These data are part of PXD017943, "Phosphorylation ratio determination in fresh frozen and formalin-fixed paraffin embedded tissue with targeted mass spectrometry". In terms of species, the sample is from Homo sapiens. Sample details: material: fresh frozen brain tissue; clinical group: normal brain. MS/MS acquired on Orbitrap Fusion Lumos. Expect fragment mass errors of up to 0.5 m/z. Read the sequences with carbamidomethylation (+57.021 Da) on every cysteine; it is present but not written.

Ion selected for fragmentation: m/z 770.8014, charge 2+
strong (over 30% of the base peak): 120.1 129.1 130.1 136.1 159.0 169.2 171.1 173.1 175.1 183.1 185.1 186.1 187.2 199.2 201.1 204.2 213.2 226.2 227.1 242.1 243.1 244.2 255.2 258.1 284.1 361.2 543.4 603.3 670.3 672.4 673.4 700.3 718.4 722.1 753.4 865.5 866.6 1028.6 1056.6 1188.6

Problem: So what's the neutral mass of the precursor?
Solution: In daltons, 1539.588, from (m/z − 1.00728) × 2.

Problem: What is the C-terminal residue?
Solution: That is arginine (R).

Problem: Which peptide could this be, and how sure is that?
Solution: NAS[Phospho]CYFDIEWR
Match probability: 99%

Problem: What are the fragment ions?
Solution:
y(1): 175.1
y(2): 361.2
y(4): 603.3
y(5): 718.4
y(6): 865.5
y(7): 1028.6
y(8): 1188.6
b(2): 186.1
b(3)-H3PO4: 255.2
p-H3PO4^2: 722.1
imm. F: 120.1
imm. Y: 136.1
imm. W: 159.0
y(6)+i: 866.6

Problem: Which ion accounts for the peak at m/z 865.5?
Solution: Identity of m/z 865.5: y(6) - the last 6 residues (FDIEWR), charge 1+.

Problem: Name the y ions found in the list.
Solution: y1, y2, y4, y5, y6, y7 and y8.

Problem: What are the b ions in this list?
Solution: b2.

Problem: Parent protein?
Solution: Fascin (FSCN1, Q16658), residues 331 to 341.